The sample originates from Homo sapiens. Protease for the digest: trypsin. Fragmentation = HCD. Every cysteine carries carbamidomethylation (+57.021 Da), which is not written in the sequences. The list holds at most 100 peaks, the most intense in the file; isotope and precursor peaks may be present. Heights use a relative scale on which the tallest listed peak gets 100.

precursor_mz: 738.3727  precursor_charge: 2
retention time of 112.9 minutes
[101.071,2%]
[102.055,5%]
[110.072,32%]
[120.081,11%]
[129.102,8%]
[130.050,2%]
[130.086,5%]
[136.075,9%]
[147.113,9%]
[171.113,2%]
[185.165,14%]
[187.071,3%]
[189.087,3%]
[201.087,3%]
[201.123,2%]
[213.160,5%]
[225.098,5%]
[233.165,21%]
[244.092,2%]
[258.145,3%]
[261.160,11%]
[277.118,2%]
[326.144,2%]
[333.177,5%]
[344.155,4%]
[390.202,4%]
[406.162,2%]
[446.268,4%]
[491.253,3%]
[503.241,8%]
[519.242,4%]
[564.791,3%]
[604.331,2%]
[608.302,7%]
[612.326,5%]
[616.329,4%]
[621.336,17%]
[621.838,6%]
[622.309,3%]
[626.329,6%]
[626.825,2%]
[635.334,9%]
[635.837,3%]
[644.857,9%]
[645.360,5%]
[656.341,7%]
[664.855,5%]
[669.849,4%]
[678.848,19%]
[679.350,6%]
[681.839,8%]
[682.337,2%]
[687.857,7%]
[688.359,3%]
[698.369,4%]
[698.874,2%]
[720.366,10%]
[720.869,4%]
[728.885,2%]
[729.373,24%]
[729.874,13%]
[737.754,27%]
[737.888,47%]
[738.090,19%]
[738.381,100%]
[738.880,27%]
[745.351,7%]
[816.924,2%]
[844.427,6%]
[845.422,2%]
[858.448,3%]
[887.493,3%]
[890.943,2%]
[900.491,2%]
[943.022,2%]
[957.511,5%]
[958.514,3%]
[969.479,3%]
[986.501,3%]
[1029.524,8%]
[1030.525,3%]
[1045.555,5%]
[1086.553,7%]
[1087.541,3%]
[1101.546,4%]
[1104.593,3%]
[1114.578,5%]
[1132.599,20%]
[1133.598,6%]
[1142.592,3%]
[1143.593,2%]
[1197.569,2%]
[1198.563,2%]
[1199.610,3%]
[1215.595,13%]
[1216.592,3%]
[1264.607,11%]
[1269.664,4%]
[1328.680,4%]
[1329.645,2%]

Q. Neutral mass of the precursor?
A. The neutral mass is 1474.731 Da, from (m/z − 1.00728) × 2.

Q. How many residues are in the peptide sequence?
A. The peptide is 13 residues long.

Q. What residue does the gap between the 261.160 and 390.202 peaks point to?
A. The spacing of 129.042 matches glutamate (E), whose residue mass is 129.043.

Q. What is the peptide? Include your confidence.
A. LFEELVRASSHST
Match confidence: probable

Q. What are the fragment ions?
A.
344.155: y3+
745.351: y7+
844.427: y8+
957.511: y9+
1086.553: y10+
1215.595: y11+
608.302: y11++
681.839: y12++
261.160: b2+
390.202: b3+
519.242: b4+
887.493: b7+
1045.555: b9+
1132.599: b10+
1269.664: b11+
635.334: b11++
678.848: b12++
102.055: y1-H2O+
189.087: y2-H2O+
326.144: y3-H2O+
1197.569: y11-H2O+
1198.563: y11-NH3+
1114.578: b10-H2O+
626.329: b11-H2O++
669.849: b12-H2O++
233.165: a2+
491.253: a4+
729.373: parent-H2O++
738.381: parent++
185.165: int(LV-CO)
213.160: int(LV)
225.098: int(SH)
277.118: int(FE)
406.162: int(FEE)
110.072: imm H
120.081: imm F
626.825: b11-H2O++ M+1
635.837: b11++ M+1
679.350: b12++ M+1
682.337: y12++ M+1
729.874: parent-H2O++ M+1
738.880: parent++ M+1
958.514: y9+ M+1
1133.598: b10+ M+1
1216.592: y11+ M+1

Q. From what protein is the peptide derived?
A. Isoform M1 of Pyruvate kinase PKM (PKM, P14618-2), residues 394 to 406.